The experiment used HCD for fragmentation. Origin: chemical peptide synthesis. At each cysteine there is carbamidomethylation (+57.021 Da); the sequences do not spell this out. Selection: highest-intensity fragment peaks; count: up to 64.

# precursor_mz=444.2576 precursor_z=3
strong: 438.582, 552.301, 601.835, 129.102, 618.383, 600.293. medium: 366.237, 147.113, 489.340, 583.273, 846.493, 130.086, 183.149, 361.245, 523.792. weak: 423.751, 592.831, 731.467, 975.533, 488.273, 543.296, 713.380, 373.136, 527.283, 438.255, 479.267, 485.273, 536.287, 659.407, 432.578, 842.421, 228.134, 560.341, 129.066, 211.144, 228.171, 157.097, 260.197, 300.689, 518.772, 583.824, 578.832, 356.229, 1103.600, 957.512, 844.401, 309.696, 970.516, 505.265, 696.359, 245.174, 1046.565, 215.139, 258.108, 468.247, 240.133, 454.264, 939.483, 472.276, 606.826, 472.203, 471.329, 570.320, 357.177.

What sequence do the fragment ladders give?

The uncharged mass of the precursor at m/z 444.2576 (3+) is 1329.751 Da.

y series, read from the C-terminus, beginning at water plus a proton (19.018):
y1 147.113: +128.095 = K
y2 260.197: +113.084 = L/I
y3 361.245: +101.048 = T
y4 489.340: +128.095 = K
y5 618.383: +129.043 = E
y6 731.467: +113.084 = L/I
y7 846.493: +115.026 = D
y8 975.533: +129.040 = E
y9 1046.565: +71.032 = A
y10 1103.600: +57.035 = G
From the last y ion to the whole peptide (MH+): 227.16 = possibly K + V (order not shown)

The b series is read from the N-terminus and starts from a proton (1.007):
b2 228.171: +227.164 = possibly K + V (order not shown)
b(n) 356.229: +128.058 = possibly Q, or A + G (order not shown)
b(n) 485.273: +129.044 = E
b(n) 600.293: +115.020 = D
b(n) 713.380: +113.087 = L/I
b(n) 842.421: +129.041 = E
b(n) 970.516: +128.095 = K
Beyond the last b ion, up to the whole peptide (MH+, less water): 342.23 = a stretch that the mass alone does not identify

What the steps support is (227.164 Da)GAEDLEKTLK; they leave the rest open. Read L as L or I.

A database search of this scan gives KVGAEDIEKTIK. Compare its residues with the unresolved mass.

KV accounts for the 227.164 gap (calc. 227.163).
Its calculated mass is 1329.750 Da, and the precursor gives 1329.751.

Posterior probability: 0.99
Peak labels: GA internal (129.066), y1-18 (129.102), y1-17 (130.086), y1 (147.113), VG internal (157.097), b2-17 (211.144), TI internal (215.139), VGA internal (228.134), b2 (228.171), y4^2 (245.174), GAE internal (258.108), y2 (260.197), y5-18^2 (300.689), y5^2 (309.696), b4 (356.229), VGAE internal (357.177), y3 (361.245), y6^2 (366.237), GAED internal (373.136), y7^2 (423.751), precursor-18^3 (438.255), precursor-17^3 (438.582), b5-17 (468.247), y4-18 (471.329), IEKT internal (472.276), y8-18^2 (479.267), b5 (485.273), y8^2 (488.273), y4 (489.340), y9^2 (523.792), b10-18^2 (527.283), b10^2 (536.287), y10-18^2 (543.296), y10^2 (552.301), b6-17 (583.273), b11-18^2 (583.824), b11^2 (592.831), b6 (600.293), y11^2 (601.835), y5 (618.383), b7-17 (696.359), b7 (713.380), y6 (731.467), b8 (842.421), y7 (846.493), b9 (970.516), y8 (975.533), y9 (1046.565), y10 (1103.600)